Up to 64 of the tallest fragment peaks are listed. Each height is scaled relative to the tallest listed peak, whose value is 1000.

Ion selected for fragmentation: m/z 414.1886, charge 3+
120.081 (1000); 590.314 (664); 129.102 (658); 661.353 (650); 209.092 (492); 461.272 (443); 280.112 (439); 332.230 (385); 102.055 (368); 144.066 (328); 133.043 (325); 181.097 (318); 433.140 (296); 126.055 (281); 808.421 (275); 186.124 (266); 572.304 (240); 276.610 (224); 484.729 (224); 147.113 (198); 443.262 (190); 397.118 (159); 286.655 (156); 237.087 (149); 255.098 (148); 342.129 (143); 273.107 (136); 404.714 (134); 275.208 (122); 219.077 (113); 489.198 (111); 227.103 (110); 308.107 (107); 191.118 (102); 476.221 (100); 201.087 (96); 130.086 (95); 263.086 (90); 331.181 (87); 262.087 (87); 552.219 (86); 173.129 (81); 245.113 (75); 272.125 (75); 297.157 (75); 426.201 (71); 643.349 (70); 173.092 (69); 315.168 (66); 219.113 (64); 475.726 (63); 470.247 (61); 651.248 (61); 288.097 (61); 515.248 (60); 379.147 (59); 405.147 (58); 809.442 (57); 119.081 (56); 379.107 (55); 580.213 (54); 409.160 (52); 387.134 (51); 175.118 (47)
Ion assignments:
imm F 120.08
y5 590.31
y1-H2O 129.10
y6 661.35
y4 461.27
C(cam)F-CO internal 280.11
y3 332.23
imm E 102.06
a1 144.07
imm C(cam) 133.04
b3 433.14
y7 808.42
GK internal 186.12
y5-H2O 572.30
y8++ 484.73
y1 147.11
y4-H2O 443.26
y5-H2O++ 286.66
b2-H2O 255.10
b2 273.11
y7++ 404.71
y2 275.21
C(cam)F internal 308.11
FA-CO internal 191.12
y8-NH3++ 476.22
AE internal 201.09
y1-NH3 130.09
y6++ 331.18
TC(cam) internal 262.09
a2 245.11
EGK-H2O internal 297.16
AE-CO internal 173.09
EGK internal 315.17
FA internal 219.11
y8-H2O++ 475.73
b5 651.25
C(cam)FA internal 379.15
a3 405.15
b4 580.21
Possible identities: {"(ac)-ETC(cam)FAEEGKK": "high, 99%"}
Modified residues: acetylation on the N-terminus and carbamidomethylation on C3
Elemental formula: C52H81N13O20S
Monoisotopic mass: 1239.5442 Da
Precursor mass error: -0.1 ppm
Explained intensity: 74%
Bonds covered: 8 of 9
From protein: Albumin (ALB, P02768)
Measured neutral mass: 1239.544 Da

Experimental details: This one is from Homo sapiens. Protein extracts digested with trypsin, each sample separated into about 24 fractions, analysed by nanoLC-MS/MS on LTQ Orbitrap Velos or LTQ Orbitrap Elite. Proteins were cut into peptides with trypsin. Fragmentation type: HCD.